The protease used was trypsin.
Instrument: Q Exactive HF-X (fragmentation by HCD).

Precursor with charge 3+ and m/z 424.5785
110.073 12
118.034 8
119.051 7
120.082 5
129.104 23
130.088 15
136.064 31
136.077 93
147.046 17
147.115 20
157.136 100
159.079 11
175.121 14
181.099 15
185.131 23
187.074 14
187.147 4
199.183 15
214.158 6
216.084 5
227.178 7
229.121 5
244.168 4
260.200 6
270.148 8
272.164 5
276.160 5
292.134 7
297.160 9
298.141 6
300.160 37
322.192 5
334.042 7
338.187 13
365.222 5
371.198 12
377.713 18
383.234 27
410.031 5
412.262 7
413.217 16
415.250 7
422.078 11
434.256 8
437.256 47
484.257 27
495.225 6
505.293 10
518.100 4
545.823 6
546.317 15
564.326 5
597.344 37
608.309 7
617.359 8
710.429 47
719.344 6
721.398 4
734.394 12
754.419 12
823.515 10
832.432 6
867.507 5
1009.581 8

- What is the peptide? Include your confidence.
  YQIIHDELLK, probability 99%

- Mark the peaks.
  110.073,imm. H
129.104,y1-H2O+
130.088,y1-NH3+
136.077,imm. Y
147.115,y1+
187.147,y3++
260.200,y2+
292.134,b2+
377.713,y6++
434.256,y7++
495.225,int. IHDE
545.823,y9-H2O++
546.317,y9-NH3++
617.359,y5+
754.419,y6+
867.507,y7+

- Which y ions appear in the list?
  y1, y2, y3, y5, y6 and y7.

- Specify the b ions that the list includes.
  b2.

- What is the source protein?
  Trehalose operon repressor (treR, A0AB35G1P9, Leuconostoc gelidum), residues 4 to 13 (shared; other genes: 2).